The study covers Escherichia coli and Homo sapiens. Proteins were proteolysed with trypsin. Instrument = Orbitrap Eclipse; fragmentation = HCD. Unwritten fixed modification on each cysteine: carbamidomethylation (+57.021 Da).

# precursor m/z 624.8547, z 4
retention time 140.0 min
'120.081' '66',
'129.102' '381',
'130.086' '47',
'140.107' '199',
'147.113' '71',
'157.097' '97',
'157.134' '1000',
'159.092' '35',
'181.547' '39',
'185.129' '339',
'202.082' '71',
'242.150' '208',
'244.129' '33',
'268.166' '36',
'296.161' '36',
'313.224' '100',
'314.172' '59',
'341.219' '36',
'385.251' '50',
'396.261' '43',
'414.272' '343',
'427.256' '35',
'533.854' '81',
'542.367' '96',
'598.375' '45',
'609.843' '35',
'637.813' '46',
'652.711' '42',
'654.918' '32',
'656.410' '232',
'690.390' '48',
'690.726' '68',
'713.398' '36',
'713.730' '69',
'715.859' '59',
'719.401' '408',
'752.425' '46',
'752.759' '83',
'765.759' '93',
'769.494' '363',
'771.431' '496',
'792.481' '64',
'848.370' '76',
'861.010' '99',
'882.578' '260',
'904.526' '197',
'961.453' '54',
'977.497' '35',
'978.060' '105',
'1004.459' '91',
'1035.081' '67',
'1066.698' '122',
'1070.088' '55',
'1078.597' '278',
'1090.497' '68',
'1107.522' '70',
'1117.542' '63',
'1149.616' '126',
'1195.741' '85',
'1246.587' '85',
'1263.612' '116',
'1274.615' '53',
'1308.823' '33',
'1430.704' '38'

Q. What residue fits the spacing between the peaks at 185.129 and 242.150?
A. The gap amounts to 57.021; the matching residue is glycine (G) at residue mass 57.021.

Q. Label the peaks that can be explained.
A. 147.113 y1 +K, 414.272 y4 +PGL, 542.367 y5 +K, 656.410 y6 +N, 769.494 y7 +L, 385.251 y7(2+), 882.578 y8 +L, 1066.698 y9 +K(+56.03), 533.854 y9(2+), 1195.741 y10 +E, 598.375 y10(2+), 1308.823 y11 +I, 654.918 y11(2+), 792.481 y13(2+) +FQ, 861.010 y14(2+) +H, 904.526 y15(2+) +S, 978.060 y16(2+) +F, 1035.081 y17(2+) +N, 690.390 y17(3+), 1078.597 y18(2+) +S, 719.401 y18(3+), 752.425 y19(3+) +V, 771.431 y20(3+) +G, 185.129 b2 +AL, 242.150 b3 +G, 341.219 b4 +V, 1430.704 b13, 715.859 b13(2+), 129.102 y1-H2O, 130.086 y1-NH3, 396.261 y4-H2O, 1070.088 y18-NH3(2+), 157.134 a2, 313.224 a4, 157.097 GV internal, 202.082 SN internal, 244.129 GVS internal, 268.166 PGL internal, 296.161 EK(+56.03)-H2O internal, 314.172 EK(+56.03) internal, 427.256 IEK(+56.03) internal, 120.081 immonium F, 690.726 y17(3+) 13C, 752.759 y19(3+) 13C

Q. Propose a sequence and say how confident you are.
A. ALGVSNFSHFQIEK(+56.03)LLNKPGLK
Certainty: 90%

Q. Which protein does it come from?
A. Aldo-keto reductase family 1 member B10 (AKR1B10, O60218, Homo sapiens), residues 156 to 177.